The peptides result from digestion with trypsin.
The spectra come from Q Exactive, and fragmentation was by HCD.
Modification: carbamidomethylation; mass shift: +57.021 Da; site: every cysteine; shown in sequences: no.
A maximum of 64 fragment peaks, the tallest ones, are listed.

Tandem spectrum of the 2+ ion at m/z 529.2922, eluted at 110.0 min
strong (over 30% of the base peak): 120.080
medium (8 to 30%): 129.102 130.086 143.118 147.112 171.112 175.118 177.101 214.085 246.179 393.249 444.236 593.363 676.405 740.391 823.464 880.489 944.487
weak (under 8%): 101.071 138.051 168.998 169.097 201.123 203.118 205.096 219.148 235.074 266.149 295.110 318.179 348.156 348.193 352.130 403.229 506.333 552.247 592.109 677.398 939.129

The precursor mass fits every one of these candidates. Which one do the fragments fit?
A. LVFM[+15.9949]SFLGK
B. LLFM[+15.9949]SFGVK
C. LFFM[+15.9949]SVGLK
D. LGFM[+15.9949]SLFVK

Option D.

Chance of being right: 99%
Peak identities: 120.080 Imm-F | 147.112 y1 | 593.363 y5 | 177.101 internal GF-CO | 880.489 y8-CH4SO | 130.086 y1-NH3 | 944.487 y8 | 246.179 y2 | 393.249 y3 | 171.112 b2 | 129.102 y1-H2O | 143.118 a2 | 740.391 y6 | 823.464 y7-CH4SO | 444.236 y7++ | 506.333 y4 | 348.193 internal SLF | 348.156 internal M[+15.9949]SL | 235.074 internal M[+15.9949]S | 205.096 internal GF | 318.179 b3 | 352.130 internal GFM[+15.9949] | 201.123 internal SL | 552.247 b5 | 295.110 internal FM[+15.9949]